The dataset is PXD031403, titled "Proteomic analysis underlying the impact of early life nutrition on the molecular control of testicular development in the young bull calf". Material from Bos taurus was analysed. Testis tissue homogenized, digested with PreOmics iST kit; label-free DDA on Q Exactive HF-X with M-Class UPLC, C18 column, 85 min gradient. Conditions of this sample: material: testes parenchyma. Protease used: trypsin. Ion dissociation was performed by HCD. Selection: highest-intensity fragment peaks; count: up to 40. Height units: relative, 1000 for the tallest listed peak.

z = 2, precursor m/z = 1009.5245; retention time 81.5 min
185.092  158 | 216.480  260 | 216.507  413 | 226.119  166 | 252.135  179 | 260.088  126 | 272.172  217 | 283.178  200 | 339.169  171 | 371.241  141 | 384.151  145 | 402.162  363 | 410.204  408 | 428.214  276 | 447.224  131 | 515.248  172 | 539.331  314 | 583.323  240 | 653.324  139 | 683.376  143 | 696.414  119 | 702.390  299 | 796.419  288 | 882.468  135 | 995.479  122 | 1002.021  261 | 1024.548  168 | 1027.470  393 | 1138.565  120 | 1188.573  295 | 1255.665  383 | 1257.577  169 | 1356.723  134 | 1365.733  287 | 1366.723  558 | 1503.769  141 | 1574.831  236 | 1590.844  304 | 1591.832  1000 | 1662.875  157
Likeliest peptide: SPATAPQPLMAAGELPDVPR
Match probability: 90%
Competing matches: none
Chemical formula: C88H144N24O28S | Calculated mass: 2017.0303 Da | Precursor error: +2.1 ppm | Matched intensity: 30% | Bonds covered: 9 of 19 | Protein match: Tankyrase 1 binding protein 1 (TNKS1BP1, A0A3Q1N4H7) | Residues: 376-395 | Order not fixed by the main ion series: S1-P2, A3-A5, P6-Q7, P8-M10, G13-E14, P16-D17, P19-R20
Matched peaks: 185.092 -> b2; 272.172 -> y2; 339.169 -> b4-18; 371.241 -> y3; 410.204 -> b5-18; 428.214 -> b5; 583.323 -> y5; 653.324 -> b7; 683.376 -> y13^2; 696.414 -> y6; 882.468 -> y8; 1024.548 -> y10; 1138.565 -> y11-17; 1365.733 -> y13; 1590.844 -> y15